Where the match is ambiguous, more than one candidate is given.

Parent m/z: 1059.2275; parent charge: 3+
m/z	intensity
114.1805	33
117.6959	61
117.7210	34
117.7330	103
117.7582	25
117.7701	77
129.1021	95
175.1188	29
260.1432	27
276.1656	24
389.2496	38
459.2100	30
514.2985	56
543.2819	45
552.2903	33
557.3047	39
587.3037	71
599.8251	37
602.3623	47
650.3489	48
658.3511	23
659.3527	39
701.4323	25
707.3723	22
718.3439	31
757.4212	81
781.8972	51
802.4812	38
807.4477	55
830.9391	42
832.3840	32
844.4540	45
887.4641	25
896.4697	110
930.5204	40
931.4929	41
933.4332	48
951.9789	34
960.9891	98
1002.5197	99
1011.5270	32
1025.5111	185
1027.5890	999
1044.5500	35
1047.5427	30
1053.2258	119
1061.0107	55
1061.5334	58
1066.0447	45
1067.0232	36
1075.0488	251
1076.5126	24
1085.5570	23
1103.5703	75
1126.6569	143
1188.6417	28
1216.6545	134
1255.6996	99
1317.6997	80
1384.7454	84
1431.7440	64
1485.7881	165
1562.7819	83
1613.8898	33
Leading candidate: SLRAETVSSATLTNMKTEEVPQTVNVITR
Probability: 99%
PTMs: none; Molecular formula: C133H231N39O48S; Monoisotopic mass: 3174.6554 Da; Error: +1.6 ppm; Matched intensity: 79%; Bonds covered: 22 of 28; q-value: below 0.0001; Source protein: TonB-dependent receptor (Amuc_0336, B2UMW9); Residues whose order the peaks leave open: S1-E5, P21-Q22, N25-V26
Peak assignments:
175.1188 y1
260.1432 int MK
276.1656 y2
389.2496 y3
459.2100 int TEEV
514.2985 y9^2
543.2819 b11-H2O^2
552.2903 b11^2
557.3047 b5
599.8251 b12-H2O^2
602.3623 y5
650.3489 b13-H2O^2
658.3511 b6
659.3527 b13^2
701.4323 y6
707.3723 b14-H2O^2
757.4212 b7
781.8972 b15^2
802.4812 y7
807.4477 y14^2
844.4540 b8
887.4641 b17-H2O^2
896.4697 b17^2
931.4929 b9
951.9789 b18-H2O^2
960.9891 b18^2
1002.5197 b10
1025.5111 b19^2
1027.5890 y9
1053.2258 precursor-H2O^3
1066.0447 b20-H2O^2
1075.0488 b20^2
1085.5570 b11-H2O
1103.5703 b11
1126.6569 y10
1216.6545 b12
1255.6996 y11
1317.6997 b13
1384.7454 y12
1431.7440 b14
1485.7881 y13
1562.7819 b15
1613.8898 y14

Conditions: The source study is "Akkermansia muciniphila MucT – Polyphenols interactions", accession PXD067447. Sample from Akkermansia muciniphila ATCC BAA-835. The digestion used trypsin. MS/MS on Orbitrap Exploris 480, fragmentation by HCD.